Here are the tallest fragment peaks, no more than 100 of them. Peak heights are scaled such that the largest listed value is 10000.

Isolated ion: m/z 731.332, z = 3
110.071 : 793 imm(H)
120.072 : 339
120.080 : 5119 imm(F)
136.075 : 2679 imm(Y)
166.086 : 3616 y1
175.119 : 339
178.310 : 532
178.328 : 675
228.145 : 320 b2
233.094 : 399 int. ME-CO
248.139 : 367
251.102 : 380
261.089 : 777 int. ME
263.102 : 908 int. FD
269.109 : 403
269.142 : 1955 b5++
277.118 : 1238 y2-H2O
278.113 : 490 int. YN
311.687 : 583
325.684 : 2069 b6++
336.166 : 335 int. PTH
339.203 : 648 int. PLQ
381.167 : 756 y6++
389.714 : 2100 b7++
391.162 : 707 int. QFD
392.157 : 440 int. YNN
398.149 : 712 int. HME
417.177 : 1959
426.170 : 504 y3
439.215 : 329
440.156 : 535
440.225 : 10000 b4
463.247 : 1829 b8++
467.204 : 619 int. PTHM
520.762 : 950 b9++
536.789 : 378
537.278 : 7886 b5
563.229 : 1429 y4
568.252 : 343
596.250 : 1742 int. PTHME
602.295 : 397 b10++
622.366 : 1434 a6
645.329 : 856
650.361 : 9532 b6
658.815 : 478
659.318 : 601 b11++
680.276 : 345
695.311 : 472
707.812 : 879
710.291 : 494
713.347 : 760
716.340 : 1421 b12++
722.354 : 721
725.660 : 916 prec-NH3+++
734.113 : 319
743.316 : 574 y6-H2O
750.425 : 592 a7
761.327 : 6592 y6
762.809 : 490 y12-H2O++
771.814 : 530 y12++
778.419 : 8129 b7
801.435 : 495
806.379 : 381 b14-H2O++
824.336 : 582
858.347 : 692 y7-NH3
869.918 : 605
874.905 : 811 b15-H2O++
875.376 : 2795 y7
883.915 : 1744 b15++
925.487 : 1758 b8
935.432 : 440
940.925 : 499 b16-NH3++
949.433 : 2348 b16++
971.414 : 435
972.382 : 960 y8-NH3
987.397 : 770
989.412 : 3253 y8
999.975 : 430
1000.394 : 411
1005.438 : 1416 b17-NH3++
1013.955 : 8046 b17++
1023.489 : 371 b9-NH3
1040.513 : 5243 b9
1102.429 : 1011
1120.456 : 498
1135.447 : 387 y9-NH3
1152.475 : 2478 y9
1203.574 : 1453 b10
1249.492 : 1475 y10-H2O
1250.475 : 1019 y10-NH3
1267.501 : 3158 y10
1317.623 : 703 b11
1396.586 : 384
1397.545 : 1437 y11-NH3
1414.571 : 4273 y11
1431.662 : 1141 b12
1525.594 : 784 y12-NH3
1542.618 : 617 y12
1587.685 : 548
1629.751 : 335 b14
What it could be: {"RAPDPLQFDYNNPTHMEF": "almost certain, 99%"}
Theoretical neutral mass: 2190.9793 Da; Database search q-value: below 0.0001; Observed mass: 2190.974 Da; Cleavage: one end was not made by the enzyme; Stretches of unproven order: R1-A2, P3-D4, P13-T14

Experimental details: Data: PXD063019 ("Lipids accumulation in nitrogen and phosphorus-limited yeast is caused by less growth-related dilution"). The study's record names Yarrowia lipolytica and Rhodotorula toruloides. Recorded for this sample: strain: IFO0880; material: cells; method: label-free data-dependent acquisition, Orbitrap Fusion Lumos. The sample was digested using trypsin. For these spectra the fragmentation method was HCD.